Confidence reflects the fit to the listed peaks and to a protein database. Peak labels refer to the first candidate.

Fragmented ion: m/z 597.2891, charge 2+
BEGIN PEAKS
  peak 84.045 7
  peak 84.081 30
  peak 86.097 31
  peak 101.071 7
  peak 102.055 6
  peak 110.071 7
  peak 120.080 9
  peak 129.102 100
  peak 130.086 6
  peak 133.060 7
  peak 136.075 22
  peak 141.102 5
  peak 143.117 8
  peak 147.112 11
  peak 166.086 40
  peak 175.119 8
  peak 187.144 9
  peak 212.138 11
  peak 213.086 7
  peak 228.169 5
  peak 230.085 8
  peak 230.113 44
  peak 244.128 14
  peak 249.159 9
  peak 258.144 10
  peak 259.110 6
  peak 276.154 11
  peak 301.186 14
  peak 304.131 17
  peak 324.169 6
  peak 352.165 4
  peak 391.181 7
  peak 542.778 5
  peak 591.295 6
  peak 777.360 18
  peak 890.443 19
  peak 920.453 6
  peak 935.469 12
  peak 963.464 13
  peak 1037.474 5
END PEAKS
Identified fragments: 129.102 a(1) | 86.097 imm L/I | 84.081 imm K-NH3 | 890.443 y(8) | 777.360 y(7) | 304.131 b(2) | 147.112 y(1) | 276.154 y(2) | 258.144 y(2)-H2O | 391.181 y(3) | 84.045 imm E-H2O | 130.086 y(1)-NH3 | 102.055 imm E | 591.295 y(5) | 1037.474 y(9)
Putative peptide: [Carbamidomethyl]-VM[Oxidation]IGESIDEK
Estimated confidence: 85%
Modified residues: carbamidomethylation on the N-terminus and oxidation on M2
Molecular formula: C49H84N12O20S
Calculated monoisotopic mass: 1192.5646 Da
Intensity explained: 50%
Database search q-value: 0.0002
Order not shown by the fragments: G4-E5, S6-I7

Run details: Experimental condition: material: liver. Proteolysis: trypsin. The fragments were produced by HCD.